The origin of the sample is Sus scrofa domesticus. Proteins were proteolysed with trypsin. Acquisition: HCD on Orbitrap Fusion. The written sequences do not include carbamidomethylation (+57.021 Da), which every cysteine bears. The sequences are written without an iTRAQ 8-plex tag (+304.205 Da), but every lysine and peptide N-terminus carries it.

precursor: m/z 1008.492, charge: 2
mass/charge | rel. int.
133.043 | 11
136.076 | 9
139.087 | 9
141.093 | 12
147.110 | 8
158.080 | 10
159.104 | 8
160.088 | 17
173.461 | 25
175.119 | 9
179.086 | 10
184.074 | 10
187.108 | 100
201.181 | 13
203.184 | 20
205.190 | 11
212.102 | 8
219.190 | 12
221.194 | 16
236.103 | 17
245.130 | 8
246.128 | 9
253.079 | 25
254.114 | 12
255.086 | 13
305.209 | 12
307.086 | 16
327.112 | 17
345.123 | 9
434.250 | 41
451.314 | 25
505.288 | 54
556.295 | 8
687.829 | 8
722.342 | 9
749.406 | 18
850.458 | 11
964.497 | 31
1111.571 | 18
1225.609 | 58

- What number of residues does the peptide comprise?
  The peptide has 15 residues.

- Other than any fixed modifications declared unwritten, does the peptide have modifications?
  The answer is no.

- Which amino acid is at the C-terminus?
  That is alanine (A).

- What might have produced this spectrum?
  EAPFTNFNPSCLFPA
Certainty: 99%

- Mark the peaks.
  m/z 133.043: C(cam) immonium
m/z 187.108: y2
m/z 212.102: int. NP
m/z 305.209: cleaved tag
m/z 327.112: int. PSC-H2O
m/z 345.123: int. PSC
m/z 434.250: b1
m/z 505.288: b2
m/z 749.406: b4
m/z 850.458: b5
m/z 964.497: b6
m/z 1111.571: b7
m/z 1225.609: b8

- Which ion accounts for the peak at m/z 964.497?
  m/z 964.497 is b6: the first 6 residues (EAPFTN), charge 1+.

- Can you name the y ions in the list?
  y2.

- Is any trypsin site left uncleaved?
  No site was missed.

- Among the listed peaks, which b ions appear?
  b1, b2, b4, b5, b6, b7 and b8.